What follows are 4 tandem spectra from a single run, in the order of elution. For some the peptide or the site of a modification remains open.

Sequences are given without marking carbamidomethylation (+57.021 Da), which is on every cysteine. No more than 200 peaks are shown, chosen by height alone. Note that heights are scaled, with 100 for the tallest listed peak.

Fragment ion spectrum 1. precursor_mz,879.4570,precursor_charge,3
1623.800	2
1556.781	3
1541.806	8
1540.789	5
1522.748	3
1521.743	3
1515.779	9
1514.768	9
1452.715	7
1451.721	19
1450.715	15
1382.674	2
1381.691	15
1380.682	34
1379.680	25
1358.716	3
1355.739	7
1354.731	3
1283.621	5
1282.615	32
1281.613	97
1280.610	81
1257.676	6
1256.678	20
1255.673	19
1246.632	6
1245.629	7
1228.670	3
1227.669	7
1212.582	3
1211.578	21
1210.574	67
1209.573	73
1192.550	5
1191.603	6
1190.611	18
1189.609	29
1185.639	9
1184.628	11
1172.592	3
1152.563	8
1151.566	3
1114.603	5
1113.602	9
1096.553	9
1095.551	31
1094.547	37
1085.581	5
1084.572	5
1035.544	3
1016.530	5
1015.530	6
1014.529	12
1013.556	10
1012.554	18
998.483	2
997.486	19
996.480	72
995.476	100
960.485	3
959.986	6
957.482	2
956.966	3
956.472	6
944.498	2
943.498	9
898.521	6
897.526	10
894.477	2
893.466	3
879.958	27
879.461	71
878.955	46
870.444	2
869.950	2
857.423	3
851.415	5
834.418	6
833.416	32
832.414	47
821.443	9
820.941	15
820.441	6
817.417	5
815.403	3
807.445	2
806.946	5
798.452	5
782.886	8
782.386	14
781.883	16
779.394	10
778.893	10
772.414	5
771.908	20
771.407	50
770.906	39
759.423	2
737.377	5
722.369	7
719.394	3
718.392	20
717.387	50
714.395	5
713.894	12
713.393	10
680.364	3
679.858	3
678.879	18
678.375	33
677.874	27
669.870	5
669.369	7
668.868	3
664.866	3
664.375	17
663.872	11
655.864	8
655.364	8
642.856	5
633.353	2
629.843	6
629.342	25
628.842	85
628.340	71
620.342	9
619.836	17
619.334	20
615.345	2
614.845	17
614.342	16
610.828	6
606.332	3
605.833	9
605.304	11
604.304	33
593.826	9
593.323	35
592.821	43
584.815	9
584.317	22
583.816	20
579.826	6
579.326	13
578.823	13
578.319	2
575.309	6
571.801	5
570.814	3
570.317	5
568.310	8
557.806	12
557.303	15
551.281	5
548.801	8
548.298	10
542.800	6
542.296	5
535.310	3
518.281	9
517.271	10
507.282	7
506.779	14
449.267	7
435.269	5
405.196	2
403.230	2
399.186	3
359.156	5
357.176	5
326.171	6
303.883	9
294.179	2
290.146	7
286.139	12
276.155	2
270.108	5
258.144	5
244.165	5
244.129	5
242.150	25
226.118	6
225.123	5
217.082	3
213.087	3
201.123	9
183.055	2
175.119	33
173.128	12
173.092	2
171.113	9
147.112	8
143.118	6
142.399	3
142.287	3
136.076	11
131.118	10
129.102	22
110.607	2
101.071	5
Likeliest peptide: LQKRGTGGVDTAAVADVYDISNIDR selected as M+2 (0.99)
Share of listed intensity explained: 73% | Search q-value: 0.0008 | Measured neutral mass: 2635.349 Da (M+2 peak)
Fragment ions: 175.12 is y_1 | 290.15 is y_2 | 403.23 is y_3 | 517.27 is y_4 | 604.30 is y_5 | 717.39 is y_6 | 832.41 is y_7 | 995.48 is y_8 | 1094.55 is y_9 | 1209.57 is y_10 | 1280.61 is y_11 | 1379.68 is y_12 | 1450.72 is y_13 | 1521.74 is y_14 | 242.15 is b_2 | 798.45 is b_8 | 897.53 is b_9 | 449.27 is b_9^2+ | 1012.55 is b_10 | 506.78 is b_10^2+ | 1113.60 is b_11 | 557.30 is b_11^2+ | 1184.63 is b_12 | 592.82 is b_12^2+ | 1255.67 is b_13 | 628.34 is b_13^2+ | 1354.73 is b_14 | 677.87 is b_14^2+ | 713.39 is b_15^2+ | 770.91 is b_16^2+ | 820.44 is b_17^2+ | 1192.55 is y_10-NH3 | 225.12 is b_2-NH3 | 548.30 is b_11-H2O^2+ | 583.82 is b_12-H2O^2+ | 619.33 is b_13-H2O^2+ | 668.87 is b_14-H2O^2+ | 893.47 is b_18-NH3^2+ | 143.12 is int AV-CO | 171.11 is int AV | 173.09 is int TA | 173.13 is int IS-CO | 201.12 is int IS | 217.08 is int DT | 226.12 is int TAA-H2O | 244.13 is int TAA | 286.14 is int VAD | 357.18 is int AVAD | 359.16 is int DTAA | 101.07 is imm. Q | 136.08 is imm. Y | 507.28 is b_10^2+ M+1 | 548.80 is b_11-H2O^2+ M+1 | 557.81 is b_11^2+ M+1 | 584.32 is b_12-H2O^2+ M+1 | 584.82 is b_12-H2O^2+ M+2 | 593.32 is b_12^2+ M+1 | 593.83 is b_12^2+ M+2 | 605.30 is y_5 M+1 | 619.84 is b_13-H2O^2+ M+1 | 620.34 is b_13-H2O^2+ M+2 | 628.84 is b_13^2+ M+1 | 629.34 is b_13^2+ M+2 | 629.84 is b_13^2+ M+3 | 669.37 is b_14-H2O^2+ M+1 | 669.87 is b_14-H2O^2+ M+2 | 678.38 is b_14^2+ M+1 | 678.88 is b_14^2+ M+2 | 713.89 is b_15^2+ M+1 | 714.40 is b_15^2+ M+2 | 718.39 is y_6 M+1 | 719.39 is y_6 M+2 | 771.41 is b_16^2+ M+1 | 771.91 is b_16^2+ M+2 | 772.41 is b_16^2+ M+3 | 820.94 is b_17^2+ M+1 | 821.44 is b_17^2+ M+2 | 833.42 is y_7 M+1 | 834.42 is y_7 M+2 | 996.48 is y_8 M+1 | 997.49 is y_8 M+2 | 998.48 is y_8 M+3 | 1013.56 is b_10 M+1 | 1095.55 is y_9 M+1 | 1096.55 is y_9 M+2 | 1114.60 is b_11 M+1 | 1185.64 is b_12 M+1 | 1210.57 is y_10 M+1 | 1211.58 is y_10 M+2 | 1212.58 is y_10 M+3 | 1256.68 is b_13 M+1 | 1257.68 is b_13 M+2 | 1281.61 is y_11 M+1 | 1282.62 is y_11 M+2 | 1283.62 is y_11 M+3 | 1355.74 is b_14 M+1 | 1380.68 is y_12 M+1 | 1381.69 is y_12 M+2 | 1451.72 is y_13 M+1 | 1452.72 is y_13 M+2 | 1522.75 is y_14 M+1

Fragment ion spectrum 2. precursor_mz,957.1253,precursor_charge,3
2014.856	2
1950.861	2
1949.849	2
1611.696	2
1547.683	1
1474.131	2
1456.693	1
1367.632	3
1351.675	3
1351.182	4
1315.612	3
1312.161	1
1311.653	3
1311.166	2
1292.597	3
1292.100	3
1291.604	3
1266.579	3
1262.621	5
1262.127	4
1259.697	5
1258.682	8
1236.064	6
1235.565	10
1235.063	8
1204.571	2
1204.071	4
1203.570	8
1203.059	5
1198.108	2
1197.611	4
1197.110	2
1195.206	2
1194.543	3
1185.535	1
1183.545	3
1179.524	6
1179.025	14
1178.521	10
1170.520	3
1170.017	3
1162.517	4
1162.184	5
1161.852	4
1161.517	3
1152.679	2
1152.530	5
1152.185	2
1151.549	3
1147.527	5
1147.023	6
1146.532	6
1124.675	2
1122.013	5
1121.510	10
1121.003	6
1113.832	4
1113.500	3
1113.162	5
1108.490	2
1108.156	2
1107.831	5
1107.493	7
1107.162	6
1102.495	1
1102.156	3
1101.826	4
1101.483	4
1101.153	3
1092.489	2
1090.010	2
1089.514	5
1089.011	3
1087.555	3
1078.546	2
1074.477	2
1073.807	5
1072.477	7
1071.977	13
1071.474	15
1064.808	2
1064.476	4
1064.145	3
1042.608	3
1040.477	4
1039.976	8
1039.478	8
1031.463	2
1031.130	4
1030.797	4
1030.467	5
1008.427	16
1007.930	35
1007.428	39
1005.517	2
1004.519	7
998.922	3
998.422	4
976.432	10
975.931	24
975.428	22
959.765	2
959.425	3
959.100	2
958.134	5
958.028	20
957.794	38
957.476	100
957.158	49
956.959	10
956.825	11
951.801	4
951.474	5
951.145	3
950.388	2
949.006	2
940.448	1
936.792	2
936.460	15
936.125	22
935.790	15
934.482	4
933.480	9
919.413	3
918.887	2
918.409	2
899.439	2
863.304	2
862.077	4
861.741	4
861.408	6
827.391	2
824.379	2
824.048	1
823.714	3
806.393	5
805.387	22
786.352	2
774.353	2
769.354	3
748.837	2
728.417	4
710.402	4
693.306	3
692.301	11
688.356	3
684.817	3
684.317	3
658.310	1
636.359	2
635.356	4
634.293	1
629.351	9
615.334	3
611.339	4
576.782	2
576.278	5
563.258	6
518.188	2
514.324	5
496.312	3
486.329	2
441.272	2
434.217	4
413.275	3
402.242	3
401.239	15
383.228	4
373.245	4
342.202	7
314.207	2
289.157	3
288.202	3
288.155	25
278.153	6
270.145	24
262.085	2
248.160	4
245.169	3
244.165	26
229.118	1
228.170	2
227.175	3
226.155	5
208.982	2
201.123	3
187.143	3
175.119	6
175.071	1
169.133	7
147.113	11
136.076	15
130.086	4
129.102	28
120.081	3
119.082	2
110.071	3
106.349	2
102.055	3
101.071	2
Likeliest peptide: SSILLDVKPW(kyn)DDETDM(ox)AKLEECVR (0.85)
Share of listed intensity explained: 51% | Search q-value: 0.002 | Measured neutral mass: 2868.354 Da
Fragment ions: 175.12 is y_1 | 434.22 is y_3 | 563.26 is y_4 | 692.30 is y_5 | 805.39 is y_6 | 933.48 is y_7 | 1004.52 is y_8 | 1151.55 is y_9 | 576.28 is y_9^2+ | 1266.58 is y_10 | 1367.63 is y_11 | 684.32 is y_11^2+ | 748.84 is y_12^2+ | 1611.70 is y_13 | 1007.43 is y_16^2+ | 1071.47 is y_17^2+ | 1121.00 is y_18^2+ | 1178.52 is y_19^2+ | 1235.06 is y_20^2+ | 1291.60 is y_21^2+ | 861.41 is y_21^3+ | 175.07 is b_2 | 288.16 is b_3 | 401.24 is b_4 | 514.32 is b_5 | 629.35 is b_6 | 728.42 is b_7 | 1087.56 is y_9-CH4SO | 950.39 is y_15-NH3^2+ | 1949.85 is y_16-CH4SO | 975.43 is y_16-CH4SO^2+ | 998.42 is y_16-H2O^2+ | 1039.48 is y_17-CH4SO^2+ | 1089.01 is y_18-CH4SO^2+ | 1170.02 is y_19-NH3^2+ | 1203.06 is y_20-CH4SO^2+ | 270.15 is b_3-H2O | 383.23 is b_4-H2O | 496.31 is b_5-H2O | 611.34 is b_6-H2O | 710.40 is b_7-H2O | 373.25 is a_4 | 486.33 is a_5 | 935.79 is precursor-CH4SO^3+ | 201.12 is int SI | 226.16 is int KP | 227.18 is int IL | 228.17 is int VK | 229.12 is int LD | 314.21 is int SIL | 342.20 is int LLD | 441.27 is int LLDV | 518.19 is int PW(kyn)DD | 102.06 is imm. E | 289.16 is b_3 M+1 | 402.24 is b_4 M+1 | 576.78 is y_9^2+ M+1 | 684.82 is y_11^2+ M+1 | 693.31 is y_5 M+1 | 806.39 is y_6 M+1 | 861.74 is y_21^3+ M+1 | 862.08 is y_21^3+ M+2 | 934.48 is y_7 M+1 | 936.13 is precursor-CH4SO^3+ M+1 | 936.46 is precursor-CH4SO^3+ M+2 | 936.79 is precursor-CH4SO^3+ M+3 | 975.93 is y_16-CH4SO^2+ M+1 | 976.43 is y_16-CH4SO^2+ M+2 | 998.92 is y_16-H2O^2+ M+1 | 1005.52 is y_8 M+1 | 1007.93 is y_16^2+ M+1 | 1008.43 is y_16^2+ M+2 | 1039.98 is y_17-CH4SO^2+ M+1 | 1040.48 is y_17-CH4SO^2+ M+2 | 1071.98 is y_17^2+ M+1 | 1072.48 is y_17^2+ M+2 | 1089.51 is y_18-CH4SO^2+ M+1 | 1090.01 is y_18-CH4SO^2+ M+2 | 1121.51 is y_18^2+ M+1 | 1122.01 is y_18^2+ M+2 | 1170.52 is y_19-NH3^2+ M+1 | 1179.03 is y_19^2+ M+1 | 1179.52 is y_19^2+ M+2 | 1203.57 is y_20-CH4SO^2+ M+1 | 1204.07 is y_20-CH4SO^2+ M+2 | 1204.57 is y_20-CH4SO^2+ M+3 | 1235.57 is y_20^2+ M+1 | 1236.06 is y_20^2+ M+2 | 1292.10 is y_21^2+ M+1 | 1292.60 is y_21^2+ M+2 | 1950.86 is y_16-CH4SO M+1

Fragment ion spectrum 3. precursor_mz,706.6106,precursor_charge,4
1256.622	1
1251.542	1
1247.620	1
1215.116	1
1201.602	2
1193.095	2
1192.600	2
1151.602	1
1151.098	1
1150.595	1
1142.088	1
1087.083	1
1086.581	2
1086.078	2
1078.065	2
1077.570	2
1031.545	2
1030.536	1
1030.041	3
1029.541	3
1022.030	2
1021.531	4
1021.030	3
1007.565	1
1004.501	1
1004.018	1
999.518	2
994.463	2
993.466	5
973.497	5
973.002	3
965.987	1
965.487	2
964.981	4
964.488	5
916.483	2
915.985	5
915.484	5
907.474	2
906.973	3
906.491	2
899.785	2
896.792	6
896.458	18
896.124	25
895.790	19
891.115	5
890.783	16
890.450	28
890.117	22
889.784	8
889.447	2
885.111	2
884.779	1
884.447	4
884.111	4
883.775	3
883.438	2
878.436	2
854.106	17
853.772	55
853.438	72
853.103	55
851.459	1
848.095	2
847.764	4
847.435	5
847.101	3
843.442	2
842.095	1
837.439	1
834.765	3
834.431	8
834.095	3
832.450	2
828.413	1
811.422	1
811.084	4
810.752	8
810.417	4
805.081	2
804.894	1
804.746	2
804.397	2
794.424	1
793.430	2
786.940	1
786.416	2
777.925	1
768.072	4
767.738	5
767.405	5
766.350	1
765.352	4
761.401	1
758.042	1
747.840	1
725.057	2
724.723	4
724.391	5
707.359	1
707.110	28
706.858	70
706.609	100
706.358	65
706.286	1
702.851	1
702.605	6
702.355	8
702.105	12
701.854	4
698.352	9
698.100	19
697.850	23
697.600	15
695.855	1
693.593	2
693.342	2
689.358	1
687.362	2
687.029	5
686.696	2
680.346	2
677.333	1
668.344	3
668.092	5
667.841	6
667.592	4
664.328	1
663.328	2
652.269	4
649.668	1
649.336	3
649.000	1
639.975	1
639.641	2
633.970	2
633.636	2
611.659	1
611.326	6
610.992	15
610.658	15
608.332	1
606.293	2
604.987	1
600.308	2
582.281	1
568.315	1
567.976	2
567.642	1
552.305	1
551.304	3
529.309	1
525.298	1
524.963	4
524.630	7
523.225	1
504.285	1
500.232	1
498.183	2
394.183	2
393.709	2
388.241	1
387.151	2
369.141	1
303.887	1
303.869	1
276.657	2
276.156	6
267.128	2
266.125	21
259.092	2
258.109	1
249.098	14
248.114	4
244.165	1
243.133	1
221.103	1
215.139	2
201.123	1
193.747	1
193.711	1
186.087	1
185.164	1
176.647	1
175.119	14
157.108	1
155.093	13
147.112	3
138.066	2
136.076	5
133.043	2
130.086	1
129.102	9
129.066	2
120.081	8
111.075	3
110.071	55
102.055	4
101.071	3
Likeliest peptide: HQGAEELLDEESRIHATLLEYGRR selected as M+1 (0.99)
Share of listed intensity explained: 76% | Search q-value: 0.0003 | Measured neutral mass: 2822.413 Da (M+1 peak)
Fragment ions: 175.12 is y_1 | 388.24 is y_3 | 130.09 is y_3^3+ | 551.30 is y_4 | 276.16 is y_4^2+ | 680.35 is y_5 | 793.43 is y_6 | 1007.57 is y_8 | 504.29 is y_8^2+ | 608.33 is y_10^2+ | 524.63 is y_13^3+ | 567.64 is y_14^3+ | 915.48 is y_15^2+ | 610.66 is y_15^3+ | 973.00 is y_16^2+ | 649.00 is y_16^3+ | 1029.54 is y_17^2+ | 686.70 is y_17^3+ | 1086.08 is y_18^2+ | 724.39 is y_18^3+ | 1150.60 is y_19^2+ | 767.41 is y_19^3+ | 1215.12 is y_20^2+ | 810.42 is y_20^3+ | 834.10 is y_21^3+ | 853.10 is y_22^3+ | 895.79 is y_23^3+ | 266.13 is b_2 | 394.18 is b_4 | 523.23 is b_5 | 652.27 is b_6 | 765.35 is b_7 | 878.44 is b_8 | 993.47 is b_9 | 1251.54 is b_11 | 747.84 is b_13^2+ | 582.28 is b_15^3+ | 639.64 is b_17^3+ | 677.33 is b_18^3+ | 758.04 is b_20^3+ | 883.44 is b_23^3+ | 157.11 is y_1-H2O | 777.93 is y_13-NH3^2+ | 906.97 is y_15-NH3^2+ | 964.49 is y_16-NH3^2+ | 1021.03 is y_17-NH3^2+ | 1077.57 is y_18-NH3^2+ | 1142.09 is y_19-NH3^2+ | 248.11 is b_2-H2O | 249.10 is b_2-NH3 | 701.85 is precursor-H2O^4+ | 702.11 is precursor-NH3^4+ | 706.36 is precursor^4+ | 129.07 is int GA | 186.09 is int QG | 215.14 is int TL | 243.13 is int EL | 258.11 is int GAE | 259.09 is int EE | 387.15 is int GAEE | 101.07 is imm. Q | 102.06 is imm. E | 110.07 is imm. H | 136.08 is imm. Y | 111.08 is imm. H M+1 | 267.13 is b_2 M+1 | 276.66 is y_4^2+ M+1 | 524.96 is y_13^3+ M+1 | 525.30 is y_13^3+ M+2 | 552.31 is y_4 M+1 | 567.98 is y_14^3+ M+1 | 568.32 is y_14^3+ M+2 | 610.99 is y_15^3+ M+1 | 611.33 is y_15^3+ M+2 | 611.66 is y_15^3+ M+3 | 639.98 is b_17^3+ M+1 | 649.34 is y_16^3+ M+1 | 649.67 is y_16^3+ M+2 | 687.03 is y_17^3+ M+1 | 687.36 is y_17^3+ M+2 | 702.36 is precursor-NH3^4+ M+1 | 702.61 is precursor-NH3^4+ M+2 | 702.85 is precursor-NH3^4+ M+3 | 706.61 is precursor^4+ M+1 | 706.86 is precursor^4+ M+2 | 707.11 is precursor^4+ M+3 | 724.72 is y_18^3+ M+1 | 725.06 is y_18^3+ M+2 | 766.35 is b_7 M+1 | 767.74 is y_19^3+ M+1 | 768.07 is y_19^3+ M+2 | 810.75 is y_20^3+ M+1 | 811.08 is y_20^3+ M+2 | 811.42 is y_20^3+ M+3 | 834.43 is y_21^3+ M+1 | 834.77 is y_21^3+ M+2 | 853.44 is y_22^3+ M+1 | 853.77 is y_22^3+ M+2 | 854.11 is y_22^3+ M+3 | 883.78 is b_23^3+ M+1 | 884.11 is b_23^3+ M+2 | 884.45 is b_23^3+ M+3 | 896.12 is y_23^3+ M+1 | 896.46 is y_23^3+ M+2 | 896.79 is y_23^3+ M+3 | 907.47 is y_15-NH3^2+ M+1 | 915.99 is y_15^2+ M+1 | 916.48 is y_15^2+ M+2 | 973.50 is y_16^2+ M+1 | 994.46 is b_9 M+1 | 1021.53 is y_17-NH3^2+ M+1 | 1022.03 is y_17-NH3^2+ M+2 | 1030.04 is y_17^2+ M+1 | 1030.54 is y_17^2+ M+2 | 1078.07 is y_18-NH3^2+ M+1 | 1086.58 is y_18^2+ M+1 | 1087.08 is y_18^2+ M+2 | 1151.10 is y_19^2+ M+1 | 1151.60 is y_19^2+ M+2

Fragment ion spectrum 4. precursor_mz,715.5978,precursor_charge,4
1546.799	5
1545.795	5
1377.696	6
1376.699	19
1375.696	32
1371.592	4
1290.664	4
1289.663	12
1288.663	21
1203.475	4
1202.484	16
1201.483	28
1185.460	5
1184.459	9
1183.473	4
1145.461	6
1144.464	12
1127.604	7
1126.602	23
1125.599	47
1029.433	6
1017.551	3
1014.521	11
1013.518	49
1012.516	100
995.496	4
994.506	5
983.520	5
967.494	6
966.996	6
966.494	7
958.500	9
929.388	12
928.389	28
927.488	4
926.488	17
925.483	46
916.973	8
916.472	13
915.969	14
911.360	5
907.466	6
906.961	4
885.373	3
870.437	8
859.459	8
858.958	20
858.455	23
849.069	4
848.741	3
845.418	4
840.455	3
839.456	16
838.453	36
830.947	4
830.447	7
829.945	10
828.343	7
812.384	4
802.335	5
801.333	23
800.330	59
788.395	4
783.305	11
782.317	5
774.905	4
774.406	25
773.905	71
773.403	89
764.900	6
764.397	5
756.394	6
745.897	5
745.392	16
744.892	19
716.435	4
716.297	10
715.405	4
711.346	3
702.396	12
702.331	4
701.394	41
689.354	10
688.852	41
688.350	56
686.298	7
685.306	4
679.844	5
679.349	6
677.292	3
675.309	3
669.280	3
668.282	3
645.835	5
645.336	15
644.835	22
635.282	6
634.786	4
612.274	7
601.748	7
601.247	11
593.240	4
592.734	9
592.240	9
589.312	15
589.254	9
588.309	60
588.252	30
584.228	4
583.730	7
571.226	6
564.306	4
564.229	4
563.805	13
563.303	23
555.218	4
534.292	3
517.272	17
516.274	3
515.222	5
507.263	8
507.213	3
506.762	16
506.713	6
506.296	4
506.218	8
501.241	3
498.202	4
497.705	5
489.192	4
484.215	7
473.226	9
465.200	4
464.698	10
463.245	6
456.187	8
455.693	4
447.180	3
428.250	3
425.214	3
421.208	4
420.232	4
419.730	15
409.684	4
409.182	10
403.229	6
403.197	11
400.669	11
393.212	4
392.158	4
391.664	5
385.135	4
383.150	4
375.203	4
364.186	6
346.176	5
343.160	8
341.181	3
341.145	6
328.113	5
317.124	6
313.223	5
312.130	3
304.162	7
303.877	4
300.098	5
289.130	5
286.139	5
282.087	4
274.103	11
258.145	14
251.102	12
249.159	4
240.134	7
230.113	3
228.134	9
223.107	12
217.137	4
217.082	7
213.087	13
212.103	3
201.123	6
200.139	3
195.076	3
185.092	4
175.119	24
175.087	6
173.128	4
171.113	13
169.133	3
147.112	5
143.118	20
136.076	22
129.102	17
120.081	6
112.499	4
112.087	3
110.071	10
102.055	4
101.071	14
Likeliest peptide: NW(ox)RDPDQTDGLGLSYLSSHIANVER (0.75)
Measured neutral mass: 2858.362 Da
Fragment ions: 175.12 is y_1 | 304.16 is y_2 | 403.23 is y_3 | 517.27 is y_4 | 588.31 is y_5 | 701.39 is y_6 | 838.45 is y_7 | 419.73 is y_7^2+ | 925.48 is y_8 | 463.25 is y_8^2+ | 1012.52 is y_9 | 506.76 is y_9^2+ | 1125.60 is y_10 | 563.30 is y_10^2+ | 1288.66 is y_11 | 644.84 is y_11^2+ | 1375.70 is y_12 | 688.35 is y_12^2+ | 744.89 is y_13^2+ | 1545.80 is y_14 | 773.40 is y_14^2+ | 829.95 is y_15^2+ | 858.46 is y_16^2+ | 915.97 is y_17^2+ | 966.49 is y_18^2+ | 317.12 is b_2 | 473.23 is b_3 | 588.25 is b_4 | 685.31 is b_5 | 800.33 is b_6 | 400.67 is b_6^2+ | 928.39 is b_7 | 464.70 is b_7^2+ | 1029.43 is b_8 | 515.22 is b_8^2+ | 1144.46 is b_9 | 1201.48 is b_10 | 601.25 is b_10^2+ | 1371.59 is b_12 | 686.30 is b_12^2+ | 907.47 is y_8-H2O | 994.51 is y_9-H2O | 995.50 is y_9-NH3 | 679.35 is y_12-H2O^2+ | 764.40 is y_14-H2O^2+ | 906.96 is y_17-H2O^2+ | 300.10 is b_2-NH3 | 571.23 is b_4-NH3 | 668.28 is b_5-NH3 | 782.32 is b_6-H2O | 783.31 is b_6-NH3 | 391.66 is b_6-H2O^2+ | 392.16 is b_6-NH3^2+ | 911.36 is b_7-NH3 | 455.69 is b_7-H2O^2+ | 456.19 is b_7-NH3^2+ | 506.22 is b_8-H2O^2+ | 506.71 is b_8-NH3^2+ | 1183.47 is b_10-H2O | 1184.46 is b_10-NH3 | 592.24 is b_10-H2O^2+ | 677.29 is b_12-H2O^2+ | 289.13 is a_2 | 711.35 is precursor-NH3^4+ | 143.12 is int GL-CO | 171.11 is int GL | 173.13 is int LS-CO | 185.09 is int DP-CO | 201.12 is int LS | 212.10 is int QT-H2O | 213.09 is int DP | 217.08 is int TD | 223.11 is int SY-CO | 228.13 is int GLG | 230.11 is int QT | 240.13 is int GLS-H2O | 251.10 is int SY | 258.15 is int GLS | 274.10 is int TDG | 286.14 is int DGL | 312.13 is int SSH | 328.11 is int DPD | 341.15 is int PDQ | 343.16 is int NVE | 346.18 is int LSY-H2O | 364.19 is int LSY | 421.21 is int GLSY | 425.21 is int LSSH | 484.22 is int RDPD | 101.07 is imm. Q | 102.06 is imm. E | 110.07 is imm. H | 112.09 is imm. R-NH3 | 136.08 is imm. Y | 420.23 is y_7^2+ M+1 | 465.20 is b_7^2+ M+1 | 507.21 is b_8-NH3^2+ M+1 | 507.26 is y_9^2+ M+1 | 563.81 is y_10^2+ M+1 | 564.31 is y_10^2+ M+2 | 589.25 is b_4 M+1 | 589.31 is y_5 M+1 | 601.75 is b_10^2+ M+1 | 645.34 is y_11^2+ M+1 | 645.84 is y_11^2+ M+2 | 679.84 is y_12-H2O^2+ M+1 | 688.85 is y_12^2+ M+1 | 689.35 is y_12^2+ M+2 | 702.40 is y_6 M+1 | 745.39 is y_13^2+ M+1 | 745.90 is y_13^2+ M+2 | 764.90 is y_14-H2O^2+ M+1 | 773.91 is y_14^2+ M+1 | 774.41 is y_14^2+ M+2 | 774.91 is y_14^2+ M+3 | 801.33 is b_6 M+1 | 802.34 is b_6 M+2 | 830.45 is y_15^2+ M+1 | 830.95 is y_15^2+ M+2 | 839.46 is y_7 M+1 | 840.46 is y_7 M+2 | 858.96 is y_16^2+ M+1 | 859.46 is y_16^2+ M+2 | 916.47 is y_17^2+ M+1 | 916.97 is y_17^2+ M+2 | 926.49 is y_8 M+1 | 927.49 is y_8 M+2 | 929.39 is b_7 M+1 | 967.00 is y_18^2+ M+1 | 967.49 is y_18^2+ M+2 | 1013.52 is y_9 M+1 | 1014.52 is y_9 M+2 | 1126.60 is y_10 M+1 | 1127.60 is y_10 M+2 | 1145.46 is b_9 M+1 | 1185.46 is b_10-NH3 M+1 | 1202.48 is b_10 M+1 | 1289.66 is y_11 M+1 | 1290.66 is y_11 M+2 | 1376.70 is y_12 M+1 | 1377.70 is y_12 M+2 | 1546.80 is y_14 M+1

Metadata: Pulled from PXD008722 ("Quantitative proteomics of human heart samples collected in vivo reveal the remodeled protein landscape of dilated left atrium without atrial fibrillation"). The specimen is from Homo sapiens. The sample: material: right atrium biopsy; clinical group: mitral valve regurgitation; fraction: 1. Protease used: trypsin. Instrument = Q Exactive; fragmentation = HCD.